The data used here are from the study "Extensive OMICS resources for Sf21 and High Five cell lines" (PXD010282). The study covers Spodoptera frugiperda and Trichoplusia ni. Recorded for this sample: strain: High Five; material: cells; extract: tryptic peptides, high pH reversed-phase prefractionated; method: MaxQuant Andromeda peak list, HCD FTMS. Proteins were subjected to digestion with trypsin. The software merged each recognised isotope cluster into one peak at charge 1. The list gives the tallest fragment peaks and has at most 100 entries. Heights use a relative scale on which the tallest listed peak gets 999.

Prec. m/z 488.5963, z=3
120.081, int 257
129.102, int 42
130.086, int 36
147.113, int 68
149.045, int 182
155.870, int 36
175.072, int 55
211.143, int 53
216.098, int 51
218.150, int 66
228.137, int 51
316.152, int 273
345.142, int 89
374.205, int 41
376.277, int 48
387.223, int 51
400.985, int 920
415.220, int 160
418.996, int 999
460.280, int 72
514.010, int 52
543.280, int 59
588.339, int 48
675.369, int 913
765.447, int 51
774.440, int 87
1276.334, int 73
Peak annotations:
imm(F)	120.08
y1-H2O+	129.10
y1-NH3+	130.09
y1+	147.11
a2+	175.07
internal-SQ	216.10
y2+	218.15
internal-VQ	228.14
b3+	316.15
internal-SQE	345.14
a4+	387.22
b4+	415.22
y4+	460.28
b5+	543.28
y5+	588.34
y6+	675.37
y7+	774.44
Top hit: SDLVQFVSQELAK
Confidence: 99%
Mods: none
Formula: C65H106N16O22
Monoisotopic mass: 1462.7668 Da
Precursor mass error: +0.2 ppm
Share of listed intensity explained: 49%
Bonds covered: 9 of 12
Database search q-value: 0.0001
Organism: Trichoplusia ni
Precursor neutral mass: 1462.767 Da